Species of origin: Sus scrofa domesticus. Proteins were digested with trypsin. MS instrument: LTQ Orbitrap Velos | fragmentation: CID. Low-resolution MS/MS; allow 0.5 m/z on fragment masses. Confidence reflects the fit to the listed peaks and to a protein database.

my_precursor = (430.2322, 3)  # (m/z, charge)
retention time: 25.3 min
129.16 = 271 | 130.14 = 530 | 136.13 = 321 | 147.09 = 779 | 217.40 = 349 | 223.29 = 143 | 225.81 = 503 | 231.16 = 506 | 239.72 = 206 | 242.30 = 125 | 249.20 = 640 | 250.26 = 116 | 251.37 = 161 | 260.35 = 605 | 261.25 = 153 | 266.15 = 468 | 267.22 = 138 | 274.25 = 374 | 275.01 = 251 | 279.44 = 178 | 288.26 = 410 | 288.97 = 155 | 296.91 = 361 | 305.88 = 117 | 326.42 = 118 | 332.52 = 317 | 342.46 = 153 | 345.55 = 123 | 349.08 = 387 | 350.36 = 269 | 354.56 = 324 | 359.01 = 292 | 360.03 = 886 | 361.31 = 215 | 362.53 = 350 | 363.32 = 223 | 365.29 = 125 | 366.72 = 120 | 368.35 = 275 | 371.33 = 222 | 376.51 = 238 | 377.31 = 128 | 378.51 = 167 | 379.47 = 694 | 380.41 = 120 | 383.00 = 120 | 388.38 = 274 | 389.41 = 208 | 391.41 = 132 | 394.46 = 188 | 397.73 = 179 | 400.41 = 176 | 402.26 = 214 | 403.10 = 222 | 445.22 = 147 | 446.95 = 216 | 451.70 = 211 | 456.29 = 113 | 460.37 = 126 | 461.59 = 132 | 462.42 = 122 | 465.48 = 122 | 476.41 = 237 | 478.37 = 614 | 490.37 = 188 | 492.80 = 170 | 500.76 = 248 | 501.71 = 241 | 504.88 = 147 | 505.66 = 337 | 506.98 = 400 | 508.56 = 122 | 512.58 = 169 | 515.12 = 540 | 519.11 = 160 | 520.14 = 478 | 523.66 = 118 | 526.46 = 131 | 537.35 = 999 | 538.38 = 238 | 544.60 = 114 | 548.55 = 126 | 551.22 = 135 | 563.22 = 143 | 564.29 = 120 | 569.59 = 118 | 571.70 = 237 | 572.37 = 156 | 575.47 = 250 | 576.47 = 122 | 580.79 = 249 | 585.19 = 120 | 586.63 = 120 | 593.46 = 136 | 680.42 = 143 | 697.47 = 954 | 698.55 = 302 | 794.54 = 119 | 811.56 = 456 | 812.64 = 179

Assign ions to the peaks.
136.13: imm Y | 147.09: y1 | 260.35: y2 | 266.15: b2 | 296.91: b5^2+ | 349.08: y5^2+ | 379.47: b3 | 380.41: b3 isotope | 478.37: b4 | 512.58: y8^2+ | 537.35: y4 | 538.38: y4 isotope | 697.47: y5 | 698.55: y5 isotope | 811.56: y6 | 812.64: y6 isotope

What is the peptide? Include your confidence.
* KHIVNC[+57.0215]NYLK (confident, 99%)

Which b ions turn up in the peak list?
b2, b3, b4 and b5.